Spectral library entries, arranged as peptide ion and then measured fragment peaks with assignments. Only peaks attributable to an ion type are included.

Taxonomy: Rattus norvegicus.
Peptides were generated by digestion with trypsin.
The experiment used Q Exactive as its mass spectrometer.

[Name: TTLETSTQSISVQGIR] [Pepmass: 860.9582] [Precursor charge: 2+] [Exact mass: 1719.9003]
mass/charge	height	Annotation
175.118	23	y1
185.092	32	b2-18
203.102	33	b2
215.138	15	internal TL
243.134	19	internal LE
298.175	50	b3-18
344.182	16	internal TLE
345.224	30	y3
445.231	11	b4
473.282	24	y4
546.278	11	b5
572.353	13	y5
659.383	74	y6
772.472	30	y7
987.555	58	y9
1088.610	66	y10
1157.621	13	y11-18
1175.635	95	y11
1276.683	100	y12
1387.698	18	y13-18
1405.719	71	y13
1518.805	17	y14
Probability correct: 99%

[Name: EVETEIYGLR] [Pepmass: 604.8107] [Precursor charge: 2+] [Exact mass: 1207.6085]
mass/charge	height	Annotation
84.045	5	immonium E-18
86.097	42	immonium L/I
102.055	5	a1
136.076	11	immonium Y
175.119	7	y1
201.123	100	a2
211.108	7	b2-18
229.118	25	b2
508.288	10	y4
621.372	8	y5
750.415	6	y6
851.468	9	y7
Probability correct: 99%

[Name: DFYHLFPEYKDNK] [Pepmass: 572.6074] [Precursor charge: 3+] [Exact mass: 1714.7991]
mass/charge	height	Annotation
120.081	100	immonium F
129.102	63	y1-18
130.086	33	y1-17
136.076	77	immonium Y
147.113	25	y1
199.107	23	internal PE-28
227.103	23	internal PE
235.108	71	a2
244.129	19	y2-17
251.150	21	internal HL
261.156	53	y2
263.102	14	b2
376.183	24	y3
414.213	20	internal YHL
504.279	20	y4
563.225	53	b4
633.287	17	internal PEYKD
667.340	39	y5
676.309	50	b5
796.387	21	y6
823.374	48	b6
893.435	52	y7
1040.507	27	y8
1290.656	21	y10
Probability correct: 99%

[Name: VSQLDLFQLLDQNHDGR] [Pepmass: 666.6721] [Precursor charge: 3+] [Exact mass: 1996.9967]
mass/charge	height	Annotation
159.113	16	a2
201.123	24	internal LD-28
216.098	34	internal SQ
229.118	17	internal LD
232.140	49	y2
276.135	24	internal FQ
297.155	22	b3-18
726.327	41	y6
841.349	77	y7
954.438	100	y8
1067.518	77	y9
1178.552	19	y10-17
1195.579	35	y10
1342.647	76	y11
1455.731	25	y12
1570.753	33	y13
1794.881	26	y15-17
1898.931	18	y16
Probability correct: 99%